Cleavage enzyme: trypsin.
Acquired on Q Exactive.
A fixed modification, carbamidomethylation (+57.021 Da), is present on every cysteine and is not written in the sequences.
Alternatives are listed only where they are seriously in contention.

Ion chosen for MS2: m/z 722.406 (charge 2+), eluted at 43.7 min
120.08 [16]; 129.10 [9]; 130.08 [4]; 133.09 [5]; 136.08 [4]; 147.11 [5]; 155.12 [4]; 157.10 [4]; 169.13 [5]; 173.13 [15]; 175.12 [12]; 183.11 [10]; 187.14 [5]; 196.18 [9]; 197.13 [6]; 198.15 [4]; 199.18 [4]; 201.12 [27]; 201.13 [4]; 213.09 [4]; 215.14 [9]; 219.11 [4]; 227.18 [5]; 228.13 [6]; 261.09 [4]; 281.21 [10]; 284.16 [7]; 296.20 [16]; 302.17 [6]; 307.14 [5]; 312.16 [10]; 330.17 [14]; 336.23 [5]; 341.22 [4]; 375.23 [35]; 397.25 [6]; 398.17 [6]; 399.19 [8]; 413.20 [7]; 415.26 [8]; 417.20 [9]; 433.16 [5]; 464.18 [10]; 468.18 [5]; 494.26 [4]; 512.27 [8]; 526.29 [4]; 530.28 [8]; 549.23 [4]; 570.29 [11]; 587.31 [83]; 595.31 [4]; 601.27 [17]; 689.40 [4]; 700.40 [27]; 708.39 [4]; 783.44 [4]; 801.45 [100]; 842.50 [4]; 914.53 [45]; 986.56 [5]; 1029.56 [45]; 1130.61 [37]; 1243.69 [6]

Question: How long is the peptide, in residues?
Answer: Length: 13 residues.

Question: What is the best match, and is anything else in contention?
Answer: {"LSLTDITIPDLSR": "99%"}

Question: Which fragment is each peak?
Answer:
a2	173.13
y1	175.12
b2-H2O	183.11
internal LT-CO	187.14
internal LT-H2O	197.13
b2	201.12
internal PD	213.09
internal LT	215.14
internal SLT-H2O	284.16
b3-H2O	296.20
internal SLT	302.17
internal LTD-H2O	312.16
internal LTD	330.17
y3	375.23
b4-H2O	397.25
internal PDLS	413.20
b4	415.26
internal SLTD	417.20
b5-H2O	512.27
b5	530.28
y5-NH3	570.29
y5	587.31
y6	700.40
y7-H2O	783.44
y7	801.45
y8	914.53
y9	1029.56
y10	1130.61
y11	1243.69